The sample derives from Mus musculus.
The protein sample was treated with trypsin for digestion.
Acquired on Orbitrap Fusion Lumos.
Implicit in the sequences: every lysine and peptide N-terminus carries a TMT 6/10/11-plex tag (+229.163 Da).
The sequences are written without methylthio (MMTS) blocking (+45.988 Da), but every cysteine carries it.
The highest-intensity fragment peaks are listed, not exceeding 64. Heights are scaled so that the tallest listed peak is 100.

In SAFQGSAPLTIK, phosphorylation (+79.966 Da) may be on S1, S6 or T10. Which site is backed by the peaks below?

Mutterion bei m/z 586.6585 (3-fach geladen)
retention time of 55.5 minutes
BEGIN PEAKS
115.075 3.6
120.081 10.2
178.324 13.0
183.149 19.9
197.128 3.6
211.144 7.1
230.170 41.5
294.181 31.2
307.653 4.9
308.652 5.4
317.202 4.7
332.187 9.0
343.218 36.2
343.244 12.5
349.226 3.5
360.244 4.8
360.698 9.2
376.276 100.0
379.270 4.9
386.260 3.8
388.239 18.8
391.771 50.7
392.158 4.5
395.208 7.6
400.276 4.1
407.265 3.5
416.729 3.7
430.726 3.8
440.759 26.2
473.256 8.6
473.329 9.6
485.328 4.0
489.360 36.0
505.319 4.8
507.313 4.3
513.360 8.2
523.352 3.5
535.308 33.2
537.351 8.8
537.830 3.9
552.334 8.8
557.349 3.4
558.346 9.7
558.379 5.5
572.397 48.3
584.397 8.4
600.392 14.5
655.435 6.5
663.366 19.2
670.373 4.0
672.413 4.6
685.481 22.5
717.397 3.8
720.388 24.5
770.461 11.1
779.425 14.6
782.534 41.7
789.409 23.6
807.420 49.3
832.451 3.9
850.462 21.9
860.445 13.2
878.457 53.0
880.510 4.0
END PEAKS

Take y5++ at 440.759, b6+ at 807.420 and b7+ at 878.457: this evidence fits T10 and not S6. A fit to b3+ at 535.308, b6+ at 807.420 and b7+ at 878.457 is obtained with T10 and not with S1. The peptide is SAFQGSAPLT(+79.97)IK; the site is T10.

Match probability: 99%
Fragment assignments: 376.276 y1+, 489.360 y2+, 670.373 y3+, 880.510 y5+, 440.759 y5++, 317.202 b1+, 388.239 b2+, 535.308 b3+, 663.366 b4+, 720.388 b5+, 807.420 b6+, 878.457 b7+, 572.397 y3-H3PO4+, 685.481 y4-H3PO4+, 343.244 y4-H3PO4++, 782.534 y5-H3PO4+, 391.771 y5-H3PO4++, 789.409 b6-H2O+, 860.445 b7-H2O+, 360.244 a2+, 507.313 a3+, 779.425 a6+, 850.462 a7+, 183.149 internal-PL-CO, 211.144 internal-PL, 392.158 internal-PLT(+79.97), 120.081 immonium F, 230.170 intact tag